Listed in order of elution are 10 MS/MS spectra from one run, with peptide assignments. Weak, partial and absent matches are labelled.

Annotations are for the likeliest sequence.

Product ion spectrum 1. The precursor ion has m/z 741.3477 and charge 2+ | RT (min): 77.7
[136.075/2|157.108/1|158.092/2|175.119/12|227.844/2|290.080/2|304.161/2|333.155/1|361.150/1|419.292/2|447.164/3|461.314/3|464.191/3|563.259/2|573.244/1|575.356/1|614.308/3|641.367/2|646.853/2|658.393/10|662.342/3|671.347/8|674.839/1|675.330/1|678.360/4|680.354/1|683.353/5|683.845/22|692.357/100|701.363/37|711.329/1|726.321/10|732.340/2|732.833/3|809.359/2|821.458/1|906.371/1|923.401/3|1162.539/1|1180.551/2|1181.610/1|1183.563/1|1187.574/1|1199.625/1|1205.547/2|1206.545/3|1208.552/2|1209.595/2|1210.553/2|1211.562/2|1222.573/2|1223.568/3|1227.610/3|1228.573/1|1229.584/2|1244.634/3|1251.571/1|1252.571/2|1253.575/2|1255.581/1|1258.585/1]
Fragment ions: 175.119 y1, 304.161 y2, 464.191 y3, 563.259 y4, 726.321 y5, 461.314 b1, 575.356 b2, 157.108 y1-18, 158.092 y1-17, 447.164 y3-17, 809.359 y6-98, 923.401 y7-98, 658.393 b3-98, 821.458 b4-98, 1209.595 b7-98, 692.357 parent-98^2, 732.340 parent-18^2, 732.833 parent-17^2, 290.080 C(+57.02)E internal, 136.075 imm Y
Sequence: (+304.21)-RNT(+79.97)YVC(+57.02)ER
Confidence in the match: 99%
PTMs: a TMTpro tag on the N-terminus, phosphorylation on T3 and carbamidomethylation on C6
Formula: C52[13C]7H98N17[15N]2O21PS
Species: Homo sapiens
Measured neutral mass: 1480.681 Da
Order taken from the database: none

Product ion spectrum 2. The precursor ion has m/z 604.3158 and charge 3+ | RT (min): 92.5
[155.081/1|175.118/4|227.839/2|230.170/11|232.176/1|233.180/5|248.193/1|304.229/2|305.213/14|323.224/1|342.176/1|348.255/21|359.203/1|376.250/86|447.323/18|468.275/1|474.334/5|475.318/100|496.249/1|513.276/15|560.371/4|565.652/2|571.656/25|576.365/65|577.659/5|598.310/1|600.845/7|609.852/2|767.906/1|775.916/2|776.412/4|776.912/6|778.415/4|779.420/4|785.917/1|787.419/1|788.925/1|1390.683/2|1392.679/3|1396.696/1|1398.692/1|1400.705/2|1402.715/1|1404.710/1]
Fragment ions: 175.118 y1, 359.203 y3, 513.276 y5, 468.275 b1, 342.176 y3-17, 496.249 y5-17, 600.845 b6-98^2, 571.656 parent-98^3, 598.310 parent-18^3, 305.213 whole tag
Sequence: (+304.21)-YSGSK(+304.21)S(+79.97)PGPSR
Confidence in the match: 65%
Runners-up: (+304.21)-YS(+79.97)GSK(+304.21)SPGPSR (10%); (+304.21)-YSGS(+79.97)K(+304.21)SPGPSR (10%)
The doubt is over which residue is modified.
Species: Homo sapiens
Measured neutral mass: 1809.926 Da

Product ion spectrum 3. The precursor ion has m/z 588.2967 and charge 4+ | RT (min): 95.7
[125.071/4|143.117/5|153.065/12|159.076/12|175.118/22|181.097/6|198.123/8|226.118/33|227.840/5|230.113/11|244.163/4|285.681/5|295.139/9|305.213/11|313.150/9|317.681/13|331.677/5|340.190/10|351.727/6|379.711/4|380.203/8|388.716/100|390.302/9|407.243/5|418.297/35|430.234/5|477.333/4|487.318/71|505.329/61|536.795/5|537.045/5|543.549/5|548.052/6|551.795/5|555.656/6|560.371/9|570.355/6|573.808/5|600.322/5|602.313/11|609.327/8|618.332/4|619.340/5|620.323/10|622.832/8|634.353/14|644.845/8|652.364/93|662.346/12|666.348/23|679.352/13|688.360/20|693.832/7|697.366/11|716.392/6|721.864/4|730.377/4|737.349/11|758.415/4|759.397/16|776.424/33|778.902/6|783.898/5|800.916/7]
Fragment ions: 175.118 y1, 340.190 y5^2, 776.424 y6, 388.716 y6^2, 693.832 y12^2, 737.349 y13^2, 418.297 b1, 505.329 b2, 652.364 b3, 662.346 y5-17, 331.677 y5-17^2, 759.397 y6-17, 380.203 y6-17^2, 430.234 y7-98^2, 573.808 y10-98^2, 609.327 y11-98^2, 644.845 y12-98^2, 688.360 y13-98^2, 800.916 y15-98^2, 487.318 b2-18, 634.353 b3-18, 390.302 a1, 477.333 a2, 159.076 SA internal, 198.123 PQ-28 internal, 226.118 PQ internal, 230.113 SAA internal, 295.139 PQS-18 internal, 313.150 PQS internal, 602.313 PPHNR internal, 305.213 whole tag
Sequence: (+304.21)-LSM(+15.99)PQSAAVSTT(+79.97)PPHNRR
Confidence in the match: 90%
Runners-up: (+304.21)-LSM(+15.99)PQSAAVS(+79.97)TTPPHNRR (5%)
The doubt is over which residue is modified.
PTMs: a TMTpro tag on the N-terminus, oxidation on M3 and phosphorylation on T12
Formula: C89[13C]7H162N29[15N]2O33PS
Species: Homo sapiens
Measured neutral mass: 2349.158 Da
Order taken from the database: P4-Q5, A7-T12, P14-R17

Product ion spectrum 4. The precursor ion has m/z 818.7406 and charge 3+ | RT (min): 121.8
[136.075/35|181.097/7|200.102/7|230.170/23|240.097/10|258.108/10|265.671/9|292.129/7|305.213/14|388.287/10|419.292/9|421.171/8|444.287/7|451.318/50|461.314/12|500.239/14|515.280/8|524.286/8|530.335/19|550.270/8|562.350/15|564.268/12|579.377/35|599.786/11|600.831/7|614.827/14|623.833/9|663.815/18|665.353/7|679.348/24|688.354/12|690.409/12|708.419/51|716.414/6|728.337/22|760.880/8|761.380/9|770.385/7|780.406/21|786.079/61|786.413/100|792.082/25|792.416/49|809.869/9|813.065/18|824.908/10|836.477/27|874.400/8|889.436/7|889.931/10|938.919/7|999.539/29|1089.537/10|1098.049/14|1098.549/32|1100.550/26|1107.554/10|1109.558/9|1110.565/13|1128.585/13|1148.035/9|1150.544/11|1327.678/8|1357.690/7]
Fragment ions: 451.318 y1, 579.377 y2, 708.419 y3, 836.477 y4, 999.539 y5, 1128.585 y6, 1327.678 y8, 461.314 b1, 500.239 b5^2, 564.268 b6^2, 599.786 b7^2, 663.815 b8^2, 728.337 b9^2, 809.869 b10^2, 562.350 y2-17, 690.409 y3-18, 1110.565 y6-18, 530.335 b2-98, 265.671 b2-98^2, 716.414 b3-98, 515.280 b6-98^2, 614.827 b8-98^2, 1357.690 b9-98, 679.348 b9-98^2, 760.880 b10-98^2, 824.908 b11-98^2, 889.436 b12-98^2, 786.079 parent-98^3, 813.065 parent-17^3, 200.102 QA internal, 240.097 QE-18 internal, 258.108 QE internal, 292.129 YQ internal, 421.171 QEY internal, 136.075 imm Y, 305.213 whole tag, 761.380 b10-98^2 M+1, 786.413 parent-98^3 M+1, 889.931 b12-98^2 M+1
Sequence: (+304.21)-RS(+79.97)WGQQAQEYQEQK(+304.21)
Confidence in the match: 99%
PTMs: a TMTpro tag on the N-terminus, phosphorylation on S2 and a TMTpro tag on K14
Formula: C91[13C]14H163N26[15N]4O35P
Species: Homo sapiens
Measured neutral mass: 2453.200 Da
Order taken from the database: S2-Q5

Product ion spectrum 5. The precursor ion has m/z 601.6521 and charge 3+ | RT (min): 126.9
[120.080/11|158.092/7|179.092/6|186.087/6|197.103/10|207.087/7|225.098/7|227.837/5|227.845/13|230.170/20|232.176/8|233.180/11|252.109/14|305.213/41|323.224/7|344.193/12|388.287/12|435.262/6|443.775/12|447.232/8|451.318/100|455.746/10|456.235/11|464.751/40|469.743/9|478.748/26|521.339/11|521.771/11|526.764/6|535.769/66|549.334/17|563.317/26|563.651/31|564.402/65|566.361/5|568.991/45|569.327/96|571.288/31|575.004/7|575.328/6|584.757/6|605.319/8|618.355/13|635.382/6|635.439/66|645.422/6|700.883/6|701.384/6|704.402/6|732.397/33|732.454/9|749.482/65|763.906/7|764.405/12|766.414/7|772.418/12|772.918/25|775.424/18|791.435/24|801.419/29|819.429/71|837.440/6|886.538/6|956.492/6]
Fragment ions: 451.318 y1, 564.402 y2, 635.439 y3, 749.482 y4, 886.538 y5, 443.775 y5^2, 549.334 b2, 584.757 b7^2, 732.454 y4-17, 435.262 y5-17^2, 618.355 b3-98, 732.397 b4-98, 819.429 b5-98, 956.492 b6-98, 478.748 b6-98^2, 535.769 b7-98^2, 571.288 b8-98^2, 521.339 a2, 568.991 parent-98^3, 158.092 NA-28 internal, 186.087 NA internal, 197.103 SH-28 internal, 207.087 SH-18 internal, 225.098 SH internal, 252.109 HN internal, 120.080 imm F, 305.213 whole tag
Sequence: (+304.21)-PFS(+79.97)NSHNALK(+304.21)
Confidence in the match: 95%
PTMs: a TMTpro tag on the N-terminus, phosphorylation on S3 and a TMTpro tag on K10
Formula: C65[13C]14H126N17[15N]4O24P
Species: Homo sapiens
Measured neutral mass: 1801.934 Da
Order taken from the database: P1-F2, S3-S5

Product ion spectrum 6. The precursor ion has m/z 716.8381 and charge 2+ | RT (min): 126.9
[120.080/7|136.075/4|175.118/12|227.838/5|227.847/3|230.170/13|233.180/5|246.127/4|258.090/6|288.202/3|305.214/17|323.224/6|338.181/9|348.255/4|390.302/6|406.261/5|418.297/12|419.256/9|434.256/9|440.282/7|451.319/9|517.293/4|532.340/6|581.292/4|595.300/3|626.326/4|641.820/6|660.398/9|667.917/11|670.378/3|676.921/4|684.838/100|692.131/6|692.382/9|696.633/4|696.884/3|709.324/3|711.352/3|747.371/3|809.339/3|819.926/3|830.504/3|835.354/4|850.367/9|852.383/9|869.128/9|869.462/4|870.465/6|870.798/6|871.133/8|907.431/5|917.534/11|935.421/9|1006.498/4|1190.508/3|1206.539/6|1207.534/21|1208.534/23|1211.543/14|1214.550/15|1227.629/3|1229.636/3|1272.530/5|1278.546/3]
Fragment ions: 175.118 y1, 288.202 y2, 595.300 y4, 852.383 y6, 434.256 b1, 581.292 b2, 835.354 y6-17, 935.421 y7-64, 517.293 b2-64, 406.261 a1, 684.838 parent-64^2, 120.080 imm F, 305.214 whole tag
Sequence: (+304.21)-EM(+15.99)PC(+57.02)FC(+57.02)LR
Confidence in the match: 90%
PTMs: a TMTpro tag on the N-terminus, oxidation on M2, carbamidomethylation on C4 and carbamidomethylation on C6
Formula: C54[13C]7H98N14[15N]2O17S3
Species: Homo sapiens
Measured neutral mass: 1431.662 Da
Order taken from the database: P3-C4, F5-C6

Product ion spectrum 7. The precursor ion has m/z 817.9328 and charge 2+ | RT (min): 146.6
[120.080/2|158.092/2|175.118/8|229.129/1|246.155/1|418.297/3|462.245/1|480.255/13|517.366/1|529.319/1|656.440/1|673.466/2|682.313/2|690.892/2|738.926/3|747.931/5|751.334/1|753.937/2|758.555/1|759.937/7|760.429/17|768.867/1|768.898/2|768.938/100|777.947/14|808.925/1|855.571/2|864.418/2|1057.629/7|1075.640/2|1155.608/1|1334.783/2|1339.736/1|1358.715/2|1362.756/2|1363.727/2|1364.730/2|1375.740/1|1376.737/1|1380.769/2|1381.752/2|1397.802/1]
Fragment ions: 175.118 y1, 246.155 y2, 480.255 y4, 682.313 y6, 418.297 b1, 517.366 b2, 673.466 b3, 1155.608 b7, 158.092 y1-17, 229.129 y2-17, 462.245 y4-18, 751.334 y7-98, 864.418 y8-98, 656.440 b3-17, 855.571 b5-98, 1057.629 b7-98, 529.319 b7-98^2, 1362.756 b10-98, 768.938 parent-98^2, 808.925 parent-18^2, 120.080 imm F
Sequence: (+304.21)-LVRLS(+79.97)SDSFAR
Confidence in the match: 98%
PTMs: a TMTpro tag on the N-terminus and phosphorylation on S5
Formula: C62[13C]7H117N18[15N]2O23P
Species: Homo sapiens
Measured neutral mass: 1633.851 Da
Order taken from the database: L4-S5, S6-D7, S8-F9

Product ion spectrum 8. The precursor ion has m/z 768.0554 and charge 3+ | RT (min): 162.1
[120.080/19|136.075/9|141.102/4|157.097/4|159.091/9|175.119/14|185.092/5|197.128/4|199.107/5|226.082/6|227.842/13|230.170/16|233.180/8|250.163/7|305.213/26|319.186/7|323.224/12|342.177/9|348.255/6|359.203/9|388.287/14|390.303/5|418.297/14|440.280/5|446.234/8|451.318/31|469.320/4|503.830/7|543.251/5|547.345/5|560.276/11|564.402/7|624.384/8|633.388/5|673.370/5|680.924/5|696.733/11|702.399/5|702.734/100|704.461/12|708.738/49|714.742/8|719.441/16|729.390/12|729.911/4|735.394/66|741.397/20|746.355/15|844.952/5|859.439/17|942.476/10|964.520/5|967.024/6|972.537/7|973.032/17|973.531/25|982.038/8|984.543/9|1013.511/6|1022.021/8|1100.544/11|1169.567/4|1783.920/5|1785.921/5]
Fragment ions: 175.119 y1, 359.203 y3, 446.234 y4, 560.276 y5, 746.355 y6, 859.439 y7, 418.297 b1, 469.320 b3^2, 342.177 y3-17, 543.251 y5-17, 942.476 y8-98, 1013.511 y9-98, 1100.544 y10-98, 503.830 b4-98^2, 547.345 b5-98^2, 673.370 b7-98^2, 729.911 b8-98^2, 390.303 a1, 735.394 parent-98^3, 159.091 imm W, 305.213 whole tag
Sequence: (+304.21)-LSK(+304.21)S(+79.97)SAT(+79.97)LWNSPSR
Confidence in the match: 90%
Runners-up: (+304.21)-LS(+79.97)K(+304.21)SSAT(+79.97)LWNSPSR (5%)
The doubt is over which residue is modified.
PTMs: a TMTpro tag on the N-terminus, a TMTpro tag on K3, phosphorylation on S4 and phosphorylation on T7
Formula: C82[13C]14H160N22[15N]4O34P2
Species: Homo sapiens
Measured neutral mass: 2301.144 Da
Order taken from the database: S2-K3, S4-T7, P12-S13

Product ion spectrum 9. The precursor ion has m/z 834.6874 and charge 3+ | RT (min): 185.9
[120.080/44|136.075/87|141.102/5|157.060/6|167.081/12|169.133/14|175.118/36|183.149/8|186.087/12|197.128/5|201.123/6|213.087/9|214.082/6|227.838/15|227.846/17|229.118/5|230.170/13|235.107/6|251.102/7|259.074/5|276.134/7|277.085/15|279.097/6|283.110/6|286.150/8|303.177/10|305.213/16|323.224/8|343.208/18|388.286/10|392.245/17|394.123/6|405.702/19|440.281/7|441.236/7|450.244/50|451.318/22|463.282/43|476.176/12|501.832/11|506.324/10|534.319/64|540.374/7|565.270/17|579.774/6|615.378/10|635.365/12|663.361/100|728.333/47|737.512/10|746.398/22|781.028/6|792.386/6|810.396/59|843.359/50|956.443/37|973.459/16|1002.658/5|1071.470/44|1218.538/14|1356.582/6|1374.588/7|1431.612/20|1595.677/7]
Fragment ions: 175.118 y1, 303.177 y2, 450.244 y3, 565.270 y4, 728.333 y5, 843.359 y6, 956.443 y7, 1071.470 y8, 1218.538 y9, 392.245 b1, 463.282 b2, 534.319 b3, 663.361 b4, 810.396 b5, 973.459 b6, 286.150 y2-17, 1374.588 y11-98, 1431.612 y12-98, 746.398 b5-64, 792.386 b5-18, 506.324 a3, 635.365 a4, 201.123 DL-28 internal, 229.118 DL internal, 251.102 DY-28 internal, 259.074 EM(+15.99)-18 internal, 276.134 FQ internal, 277.085 EM(+15.99) internal, 279.097 DY internal, 394.123 DYD internal, 120.080 imm F, 136.075 imm Y, 305.213 whole tag
Sequence: (+304.21)-SAAEM(+15.99)YGSS(+79.97)FDLDYDFQR
Confidence in the match: 50%
Runners-up: (+304.21)-SAAEM(+15.99)YGS(+79.97)SFDLDYDFQR (45%)
The doubt is over which residue is modified.
Species: Homo sapiens
Measured neutral mass: 2501.040 Da

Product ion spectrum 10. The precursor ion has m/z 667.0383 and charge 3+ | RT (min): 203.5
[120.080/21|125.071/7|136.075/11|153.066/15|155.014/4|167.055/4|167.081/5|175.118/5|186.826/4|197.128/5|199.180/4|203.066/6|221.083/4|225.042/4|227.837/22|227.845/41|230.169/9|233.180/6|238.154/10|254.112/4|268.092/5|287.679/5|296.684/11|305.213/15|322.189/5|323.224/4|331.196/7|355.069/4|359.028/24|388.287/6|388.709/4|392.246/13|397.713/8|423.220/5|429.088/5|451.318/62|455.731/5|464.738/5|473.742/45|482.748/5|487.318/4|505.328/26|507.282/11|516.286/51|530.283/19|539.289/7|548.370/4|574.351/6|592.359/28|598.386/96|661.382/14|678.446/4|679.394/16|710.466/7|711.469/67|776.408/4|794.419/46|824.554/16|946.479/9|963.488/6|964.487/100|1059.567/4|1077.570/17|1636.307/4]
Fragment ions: 451.318 y1, 598.386 y2, 711.469 y3, 824.554 y4, 392.246 b1, 505.328 b2, 592.359 b3, 679.394 b4, 794.419 b5, 487.318 b2-18, 574.351 b3-18, 661.382 b4-18, 776.408 b5-18, 964.487 b7-98, 1077.570 b8-98, 203.066 SD internal, 120.080 imm F, 305.213 whole tag
Sequence: (+304.21)-SLSSDS(+79.97)TLLLFK(+304.21)
Confidence in the match: 60%
Runners-up: (+304.21)-SLSSDST(+79.97)LLLFK(+304.21) (40%)
The doubt is over which residue is modified.
Species: Homo sapiens
Measured neutral mass: 1998.093 Da

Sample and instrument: The sample was obtained from Homo sapiens. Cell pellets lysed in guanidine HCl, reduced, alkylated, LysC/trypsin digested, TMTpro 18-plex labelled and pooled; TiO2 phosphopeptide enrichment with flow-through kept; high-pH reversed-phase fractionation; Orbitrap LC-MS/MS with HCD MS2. Experimental condition: method: TMTpro 18-plex, Orbitrap HCD MS2. Protease: trypsin. The experiment used HCD for fragmentation.